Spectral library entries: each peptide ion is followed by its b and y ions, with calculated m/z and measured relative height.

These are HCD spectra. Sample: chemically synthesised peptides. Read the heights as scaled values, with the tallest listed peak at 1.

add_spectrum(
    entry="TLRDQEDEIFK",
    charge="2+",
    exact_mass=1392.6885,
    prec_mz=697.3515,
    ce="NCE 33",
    peak_list=[(147.113, 0.352, "y1"), (215.139, 0.039, "b2"), (294.181, 0.558, "y2"), (371.240, 0.039, "b3"), (372.188, 0.013, "b6++"), (407.265, 0.060, "y3"), (429.701, 0.085, "b7++"), (486.267, 0.071, "b4"), (494.223, 0.066, "b8++"), (536.308, 0.066, "y4"), (550.765, 0.006, "b9++"), (590.286, 0.008, "y9++"), (614.326, 0.035, "b5"), (646.828, 0.007, "y10++"), (651.335, 0.022, "y5"), (743.368, 0.082, "b6"), (780.377, 0.004, "y6"), (858.395, 0.502, "b7"), (908.436, 0.012, "y7"), (987.438, 1.000, "b8"), (1023.463, 0.022, "y8"), (1100.522, 0.334, "b9"), (1179.564, 0.008, "y9"), (1247.590, 0.106, "b10")]
)

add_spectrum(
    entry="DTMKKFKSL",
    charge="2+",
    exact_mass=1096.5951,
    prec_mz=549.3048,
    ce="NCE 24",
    peak_list=[(132.102, 0.036, "y1"), (217.082, 0.152, "b2"), (219.134, 0.387, "y2"), (347.229, 0.098, "y3"), (348.122, 0.044, "b3"), (440.241, 1.000, "b7++"), (441.267, 0.347, "y7++"), (483.758, 0.701, "b8++"), (491.791, 0.823, "y8++"), (494.297, 0.112, "y4"), (604.312, 0.121, "b5"), (622.392, 0.228, "y5"), (750.487, 0.272, "y6"), (751.381, 0.127, "b6"), (879.476, 0.279, "b7"), (881.528, 0.154, "y7")]
)

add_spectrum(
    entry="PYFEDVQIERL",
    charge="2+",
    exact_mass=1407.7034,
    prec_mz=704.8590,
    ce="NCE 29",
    peak_list=[(132.102, 0.003, "y1"), (261.123, 0.852, "b2"), (288.203, 0.111, "y2"), (329.698, 0.002, "y5++"), (408.192, 0.200, "b3"), (417.246, 0.128, "y3"), (530.330, 0.150, "y4"), (537.234, 0.125, "b4"), (574.801, 0.020, "y9++"), (639.312, 0.075, "b10++"), (652.261, 0.152, "b5"), (656.333, 0.023, "y10++"), (658.388, 0.271, "y5"), (751.330, 0.036, "b6"), (757.457, 0.285, "y6"), (872.484, 0.311, "y7"), (879.388, 0.035, "b7"), (992.472, 0.014, "b8"), (1001.526, 0.405, "y8"), (1121.515, 0.009, "b9"), (1148.595, 1.000, "y9"), (1311.658, 0.309, "y10")]
)

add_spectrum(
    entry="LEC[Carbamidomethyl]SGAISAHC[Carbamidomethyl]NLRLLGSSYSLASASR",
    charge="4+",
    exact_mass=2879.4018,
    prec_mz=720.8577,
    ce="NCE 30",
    peak_list=[(175.119, 0.198, "y1"), (243.134, 0.650, "b2"), (262.151, 0.031, "y2"), (333.188, 0.051, "y3"), (403.165, 0.111, "b3"), (420.220, 0.395, "y4"), (491.257, 0.649, "y5"), (604.341, 0.118, "y6"), (664.674, 0.109, "y18+++"), (688.353, 0.049, "y19+++"), (691.373, 0.278, "y7"), (717.364, 0.150, "y20+++"), (755.059, 0.119, "y21+++"), (778.738, 0.047, "y22+++"), (790.941, 0.087, "y15++"), (797.745, 0.300, "y23+++"), (826.755, 0.512, "y24+++"), (847.963, 0.091, "y16++"), (854.437, 0.098, "y8"), (880.099, 1.000, "y25+++"), (923.113, 0.284, "y26+++"), (927.978, 0.317, "y17++"), (941.469, 0.096, "y9"), (996.508, 0.339, "y18++"), (1028.501, 0.054, "y10"), (1032.026, 0.242, "y19++"), (1075.542, 0.691, "y20++"), (1085.522, 0.090, "y11"), (1132.084, 0.194, "y21++"), (1139.041, 0.048, "b21++"), (1167.603, 0.044, "y22++"), (1196.114, 0.093, "y23++"), (1198.606, 0.049, "y12"), (1239.630, 0.100, "y24++")]
)

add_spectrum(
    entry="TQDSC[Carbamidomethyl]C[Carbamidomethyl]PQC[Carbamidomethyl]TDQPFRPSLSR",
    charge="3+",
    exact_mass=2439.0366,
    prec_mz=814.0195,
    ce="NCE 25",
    peak_list=[(175.119, 0.011, "y1"), (230.114, 0.418, "b2"), (345.140, 0.155, "b3"), (358.214, 0.022, "y6++"), (432.173, 0.072, "b4"), (480.275, 0.097, "y8++"), (544.304, 0.149, "y9++"), (559.320, 0.038, "y5"), (592.203, 0.049, "b5"), (601.817, 0.038, "y10++"), (652.341, 0.084, "y11++"), (732.357, 0.104, "y12++"), (752.234, 0.077, "b6"), (844.912, 1.000, "y14++"), (924.928, 0.387, "y15++"), (977.345, 0.011, "b8"), (1004.943, 0.240, "y16++"), (1048.459, 0.399, "y17++"), (1087.601, 0.056, "y9"), (1105.972, 0.999, "y18++"), (1170.002, 0.009, "y19++"), (1353.450, 0.014, "b11")]
)

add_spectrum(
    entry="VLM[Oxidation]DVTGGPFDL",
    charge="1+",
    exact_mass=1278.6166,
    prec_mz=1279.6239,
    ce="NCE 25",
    peak_list=[(213.160, 0.011, "b2"), (360.195, 0.060, "b3"), (394.197, 0.009, "y3"), (475.222, 0.265, "b4"), (491.250, 0.303, "y4"), (548.271, 0.218, "y5"), (574.291, 0.336, "b5"), (605.293, 0.260, "y6"), (675.338, 0.471, "b6"), (706.341, 1.000, "y7"), (732.360, 0.314, "b7"), (789.381, 0.716, "b8"), (805.409, 0.117, "y8"), (886.434, 0.054, "b9"), (920.436, 0.092, "y9"), (1033.502, 0.252, "b10"), (1067.471, 0.131, "y10"), (1148.529, 0.354, "b11"), (1180.555, 0.026, "y11")]
)

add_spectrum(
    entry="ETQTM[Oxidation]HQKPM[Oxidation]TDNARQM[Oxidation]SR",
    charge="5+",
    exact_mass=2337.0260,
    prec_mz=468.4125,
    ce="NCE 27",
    peak_list=[(231.098, 1.000, "b2"), (382.695, 0.071, "y6++"), (409.186, 0.059, "y3"), (439.717, 0.411, "y7++"), (446.868, 0.304, "y11+++"), (449.201, 0.119, "b11+++"), (489.566, 0.137, "y12+++"), (497.230, 0.079, "y8++"), (532.252, 0.166, "y13+++"), (547.754, 0.072, "y9++"), (549.256, 0.083, "b9++"), (577.939, 0.414, "y14+++"), (621.272, 0.159, "y10++"), (626.950, 0.749, "y15+++"), (660.633, 0.163, "y16+++"), (669.798, 0.183, "y11++"), (733.846, 0.088, "y12++")]
)

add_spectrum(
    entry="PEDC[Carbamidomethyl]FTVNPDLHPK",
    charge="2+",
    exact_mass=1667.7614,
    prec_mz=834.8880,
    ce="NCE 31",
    peak_list=[(147.113, 0.122, "y1"), (227.103, 0.422, "b2"), (244.166, 1.000, "y2"), (342.130, 0.582, "b3"), (381.224, 0.285, "y3"), (494.309, 0.383, "y4"), (502.160, 0.321, "b4"), (609.336, 0.061, "y5"), (649.229, 0.255, "b5"), (664.327, 0.031, "y11++"), (706.388, 0.747, "y6"), (713.309, 0.137, "b12++"), (721.840, 0.070, "y12++"), (750.276, 0.201, "b6"), (786.362, 0.087, "y13++"), (820.431, 0.768, "y7"), (849.345, 0.130, "b7"), (919.500, 0.387, "y8"), (963.388, 0.228, "b8"), (1020.547, 0.752, "y9"), (1167.616, 0.328, "y10"), (1175.467, 0.160, "b10"), (1288.551, 0.070, "b11"), (1327.646, 0.154, "y11"), (1425.610, 0.284, "b12"), (1442.673, 0.280, "y12"), (1571.716, 0.054, "y13")]
)

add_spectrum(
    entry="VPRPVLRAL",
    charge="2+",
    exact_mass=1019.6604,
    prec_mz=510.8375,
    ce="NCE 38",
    peak_list=[(132.102, 0.128, "y1"), (197.128, 0.072, "b2"), (203.139, 0.083, "y2"), (225.645, 0.005, "b4++"), (275.179, 0.009, "b5++"), (334.726, 0.075, "y6++"), (353.230, 0.178, "b3"), (359.240, 0.025, "y3"), (409.772, 0.228, "b7++"), (412.777, 0.073, "y7++"), (445.290, 0.039, "b8++"), (450.282, 0.037, "b4"), (461.303, 0.221, "y8++"), (472.324, 0.053, "y4"), (549.351, 0.098, "b5"), (571.393, 0.036, "y5"), (662.435, 0.111, "b6"), (668.445, 1.000, "y6"), (824.547, 0.014, "y7"), (921.599, 0.011, "y8")]
)

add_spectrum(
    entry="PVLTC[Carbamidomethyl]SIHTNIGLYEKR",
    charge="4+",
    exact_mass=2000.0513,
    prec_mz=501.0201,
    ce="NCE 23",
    peak_list=[(152.111, 0.025, "y2++"), (175.119, 0.012, "y1"), (197.128, 0.262, "b2"), (216.632, 0.011, "y3++"), (298.164, 0.074, "y4++"), (303.214, 0.029, "y2"), (310.213, 0.043, "b3"), (354.706, 0.024, "y5++"), (410.891, 0.053, "y10+++"), (432.257, 0.045, "y3"), (439.758, 0.008, "y7++"), (448.586, 0.006, "y11+++"), (454.737, 0.028, "b8++"), (496.780, 0.348, "y8++"), (505.260, 0.011, "b9++"), (530.940, 0.062, "y13+++"), (547.304, 0.077, "y9++"), (562.282, 0.104, "b10++"), (564.623, 0.211, "y14+++"), (571.291, 0.010, "b5"), (595.320, 0.120, "y4"), (602.317, 1.000, "y15+++"), (615.833, 0.110, "y10++"), (618.824, 0.016, "b11++"), (635.340, 0.166, "y16+++"), (647.335, 0.110, "b12++"), (658.323, 0.083, "b6"), (672.375, 0.015, "y11++"), (703.877, 0.026, "b13++"), (708.404, 0.020, "y5"), (715.891, 0.026, "y12++"), (765.425, 0.026, "y6"), (771.407, 0.008, "b7"), (795.906, 0.065, "y13++"), (846.430, 0.073, "y14++"), (902.972, 0.009, "y15++")]
)

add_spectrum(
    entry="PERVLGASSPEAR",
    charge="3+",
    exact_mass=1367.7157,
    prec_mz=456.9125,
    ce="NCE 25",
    peak_list=[(175.119, 0.026, "y1"), (227.103, 0.010, "b2"), (236.629, 0.626, "y4++"), (241.640, 0.015, "b4++"), (246.156, 0.218, "y2"), (280.145, 0.145, "y5++"), (298.182, 0.109, "b5++"), (323.661, 0.029, "y6++"), (326.692, 0.068, "b6++"), (362.211, 0.197, "b7++"), (375.199, 0.079, "y3"), (383.204, 0.044, "b3"), (405.727, 0.180, "b8++"), (449.243, 0.094, "b9++"), (472.251, 1.000, "y4"), (482.272, 0.050, "b4"), (559.283, 0.280, "y5"), (562.291, 0.033, "b11++"), (571.817, 0.063, "y11++"), (595.356, 0.072, "b5"), (636.339, 0.251, "y12++"), (646.315, 0.313, "y6"), (652.378, 0.158, "b6"), (717.353, 0.036, "y7"), (723.415, 0.322, "b7"), (774.374, 0.113, "y8"), (810.447, 0.159, "b8"), (897.479, 0.134, "b9")]
)

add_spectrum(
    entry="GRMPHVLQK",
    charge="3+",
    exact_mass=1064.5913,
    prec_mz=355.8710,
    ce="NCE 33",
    peak_list=[(147.113, 0.251, "y1"), (214.130, 0.274, "b2"), (244.166, 0.029, "y4++"), (275.171, 0.107, "y2"), (290.145, 1.000, "b5++"), (312.695, 0.019, "y5++"), (339.679, 0.291, "b6++"), (345.170, 0.264, "b3"), (388.255, 0.129, "y3"), (396.221, 0.063, "b7++"), (442.223, 0.217, "b4"), (460.250, 0.029, "b8++"), (487.324, 0.088, "y4"), (579.282, 0.946, "b5"), (624.383, 0.029, "y5"), (678.350, 0.104, "b6"), (791.435, 0.037, "b7")]
)

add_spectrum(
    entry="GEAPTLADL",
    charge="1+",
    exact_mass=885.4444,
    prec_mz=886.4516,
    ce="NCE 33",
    peak_list=[(132.102, 0.039, "y1"), (187.071, 0.340, "b2"), (247.129, 0.334, "y2"), (258.108, 0.595, "b3"), (318.166, 0.111, "y3"), (355.161, 0.101, "b4"), (431.250, 0.151, "y4"), (456.209, 0.194, "b5"), (532.298, 0.048, "y5"), (569.293, 0.724, "b6"), (629.350, 1.000, "y6"), (640.330, 0.225, "b7"), (700.388, 0.160, "y7"), (755.357, 0.068, "b8")]
)

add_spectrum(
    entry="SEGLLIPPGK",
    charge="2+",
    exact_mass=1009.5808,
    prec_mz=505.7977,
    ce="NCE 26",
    peak_list=[(147.113, 0.005, "y1"), (204.134, 0.010, "y2"), (217.082, 0.250, "b2"), (274.103, 0.214, "b3"), (301.187, 0.058, "y3"), (312.708, 0.002, "y6++"), (387.187, 0.118, "b4"), (397.760, 0.003, "y8++"), (398.240, 1.000, "y4"), (462.282, 0.003, "y9++"), (500.271, 0.135, "b5"), (511.324, 0.201, "y5"), (613.356, 0.059, "b6"), (624.408, 0.238, "y6"), (710.408, 0.003, "b7"), (737.492, 0.034, "y7"), (794.513, 0.345, "y8"), (923.556, 0.002, "y9")]
)